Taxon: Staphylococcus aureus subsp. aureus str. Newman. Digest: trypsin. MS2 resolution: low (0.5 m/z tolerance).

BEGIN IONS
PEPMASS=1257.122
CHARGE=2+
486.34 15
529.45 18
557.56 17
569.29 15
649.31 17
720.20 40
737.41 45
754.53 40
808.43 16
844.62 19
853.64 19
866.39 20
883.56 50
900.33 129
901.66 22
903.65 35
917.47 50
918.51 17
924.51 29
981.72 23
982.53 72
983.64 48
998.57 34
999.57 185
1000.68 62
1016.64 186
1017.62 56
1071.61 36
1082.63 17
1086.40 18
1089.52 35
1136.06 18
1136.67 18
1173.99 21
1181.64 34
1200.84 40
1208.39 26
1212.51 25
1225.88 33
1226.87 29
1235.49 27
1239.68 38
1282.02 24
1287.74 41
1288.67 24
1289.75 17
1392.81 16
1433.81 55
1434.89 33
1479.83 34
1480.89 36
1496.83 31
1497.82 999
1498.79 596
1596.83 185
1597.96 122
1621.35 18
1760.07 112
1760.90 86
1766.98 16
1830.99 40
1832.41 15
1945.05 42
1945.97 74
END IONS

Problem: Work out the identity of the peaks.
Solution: y4+ 486.34, b8-NH3+ 737.41, b8+ 754.53, b9-NH3+ 900.33, b9+ 917.47, b9+ 13C 918.51, y8+ 924.51, b10-H2O+ 998.57, b10-NH3+ 999.57, b10-NH3+ 13C 1000.68, b10+ 1016.64, b10+ 13C 1017.62, y9+ 1071.61, y10+ 1200.84, y11+ 1287.74, y11+ 13C 1288.67, y13-H2O+ 1479.83, y13-NH3+ 1480.89, y13+ 1497.82, y13+ 13C 1498.79, y14+ 1596.83, y14+ 13C 1597.96, y15+ 1760.07, y15+ 13C 1760.90, y16+ 1830.99, y17+ 1945.05

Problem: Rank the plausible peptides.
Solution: GNAQVVNAYVPLSEM[Oxidation]FGYATSLR[Label:13C(6)15N(4)] (prob. 0.99)

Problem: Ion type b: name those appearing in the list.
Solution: b8, b9 and b10.

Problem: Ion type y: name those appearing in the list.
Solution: y4, y8, y9, y10, y11, y13, y14, y15, y16 and y17.

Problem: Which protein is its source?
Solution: Elongation factor G (fusA, P68790), residues 637 to 659 (other genes whose proteins hold it: 1).